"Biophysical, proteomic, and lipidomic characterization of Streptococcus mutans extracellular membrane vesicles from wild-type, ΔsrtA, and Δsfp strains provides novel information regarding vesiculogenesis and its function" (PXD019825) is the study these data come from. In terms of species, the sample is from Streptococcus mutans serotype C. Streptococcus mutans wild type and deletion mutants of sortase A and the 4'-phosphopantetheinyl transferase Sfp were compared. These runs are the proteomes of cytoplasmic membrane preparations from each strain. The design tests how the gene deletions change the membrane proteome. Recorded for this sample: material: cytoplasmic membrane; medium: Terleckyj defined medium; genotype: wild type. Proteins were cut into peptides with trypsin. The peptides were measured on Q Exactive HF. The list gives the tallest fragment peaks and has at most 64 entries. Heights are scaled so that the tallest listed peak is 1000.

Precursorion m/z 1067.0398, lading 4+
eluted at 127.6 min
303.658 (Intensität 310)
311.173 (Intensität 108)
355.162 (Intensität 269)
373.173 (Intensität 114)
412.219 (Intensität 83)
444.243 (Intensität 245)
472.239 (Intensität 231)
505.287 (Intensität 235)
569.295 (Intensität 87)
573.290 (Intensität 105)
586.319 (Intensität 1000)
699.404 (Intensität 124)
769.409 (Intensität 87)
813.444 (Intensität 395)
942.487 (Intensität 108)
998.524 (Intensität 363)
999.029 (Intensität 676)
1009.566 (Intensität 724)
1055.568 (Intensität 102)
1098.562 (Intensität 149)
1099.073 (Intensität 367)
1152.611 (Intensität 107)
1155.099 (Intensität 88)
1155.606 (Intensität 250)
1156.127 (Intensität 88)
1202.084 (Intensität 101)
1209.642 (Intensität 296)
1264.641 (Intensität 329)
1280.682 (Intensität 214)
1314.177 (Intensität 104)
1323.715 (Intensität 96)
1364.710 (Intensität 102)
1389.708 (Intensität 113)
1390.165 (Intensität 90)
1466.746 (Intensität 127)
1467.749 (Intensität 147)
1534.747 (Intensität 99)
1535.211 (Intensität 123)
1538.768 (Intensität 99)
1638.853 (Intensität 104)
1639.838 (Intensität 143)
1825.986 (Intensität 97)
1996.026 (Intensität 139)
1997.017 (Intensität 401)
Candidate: LKNYLGADFLEPANEEEAREIFSASFGSLGPVNLPENVK, tentative, 60%
Observed mass: 4264.130 Da
Interpreted peaks:
- 586.319: y5
- 1009.566: y9
- 813.444: y7
- 1264.641: b11
- 505.287: y9++
- 472.239: y4-NH3
- 699.404: y6
- 1535.211: b28-NH3++
- 311.173: internal-PVN
- 1202.084: b21++
- 1534.747: b28-H2O++
- 1323.715: y13
- 569.295: y5-NH3